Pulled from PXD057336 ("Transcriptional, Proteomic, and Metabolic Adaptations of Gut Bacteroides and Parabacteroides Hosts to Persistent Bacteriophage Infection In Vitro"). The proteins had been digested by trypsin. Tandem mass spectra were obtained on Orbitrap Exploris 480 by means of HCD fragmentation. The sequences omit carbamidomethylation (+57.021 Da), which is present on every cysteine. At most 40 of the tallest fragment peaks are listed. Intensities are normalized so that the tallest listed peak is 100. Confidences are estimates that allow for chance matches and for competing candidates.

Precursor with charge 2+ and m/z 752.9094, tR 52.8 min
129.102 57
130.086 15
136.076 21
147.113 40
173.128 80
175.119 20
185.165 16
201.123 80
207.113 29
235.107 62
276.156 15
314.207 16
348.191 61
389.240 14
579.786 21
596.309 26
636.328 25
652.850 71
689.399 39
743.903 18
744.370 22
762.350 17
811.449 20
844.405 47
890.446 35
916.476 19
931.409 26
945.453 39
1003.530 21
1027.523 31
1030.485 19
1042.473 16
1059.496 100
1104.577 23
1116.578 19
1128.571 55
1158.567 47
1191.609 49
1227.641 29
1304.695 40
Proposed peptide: TVLSTIKEEDIEK
Confidence: 0.99
Could also be: none in contention
Calculated monoisotopic mass: 1503.8032 Da
Matched intensity: 45%
Bonds covered: 9 of 12
Protein's organism: Bacteroides intestinalis
Assignments: 201.12 = b2; 173.13 = a2; 652.85 = y11++; 129.10 = y1-H2O; 1191.61 = y10; 1304.70 = y11; 147.11 = y1; 890.45 = y7; 596.31 = y10++; 1104.58 = y9; 1003.53 = y8; 1116.58 = b10; 743.90 = precursor-H2O++; 762.35 = y6; 314.21 = b3; 130.09 = y1-NH3; 276.16 = y2; 389.24 = y3
Another precursor seems to contribute: NSKESAAADGVVTSEYITMKR (3+), giving 175.12 = y1; 811.45 = y6; 931.41 = b10; 1027.52 = y8; 1030.49 = b11; 1128.57 = y9; 1227.64 = y10